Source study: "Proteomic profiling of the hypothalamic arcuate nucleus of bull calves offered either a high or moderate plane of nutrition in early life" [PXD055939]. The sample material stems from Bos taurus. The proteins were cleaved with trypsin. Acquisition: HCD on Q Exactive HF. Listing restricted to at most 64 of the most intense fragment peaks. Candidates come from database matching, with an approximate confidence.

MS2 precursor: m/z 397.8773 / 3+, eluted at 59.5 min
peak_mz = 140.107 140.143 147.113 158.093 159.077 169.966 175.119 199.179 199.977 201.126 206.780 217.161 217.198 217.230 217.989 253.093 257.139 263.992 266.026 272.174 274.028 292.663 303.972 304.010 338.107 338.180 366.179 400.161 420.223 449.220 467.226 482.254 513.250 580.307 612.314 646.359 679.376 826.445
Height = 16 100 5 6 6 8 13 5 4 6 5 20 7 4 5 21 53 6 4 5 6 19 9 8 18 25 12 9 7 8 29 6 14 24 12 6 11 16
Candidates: {"IDHFVLEYR": 0.99}
Modified residues: none
Formula: C56H82N14O15
Theoretical neutral mass: 1190.6084 Da
Matched intensity: 35%
Protein match: Fibronectin type III and SPRY domain-containing protein 1 (FSD1, Q05B84)
Protein positions: 195-203
Taxon: Bos taurus
Measured neutral mass: 1190.610 Da
Fragment ions: y1-NH3 158.09; y1 175.12; a2 201.13; y2 338.18; b3 366.18; internal DHF 400.16; y3-H2O 449.22; y3 467.23; y7++ 482.25; b4 513.25; y4 580.31; b5 612.31; y5 679.38; y6 826.45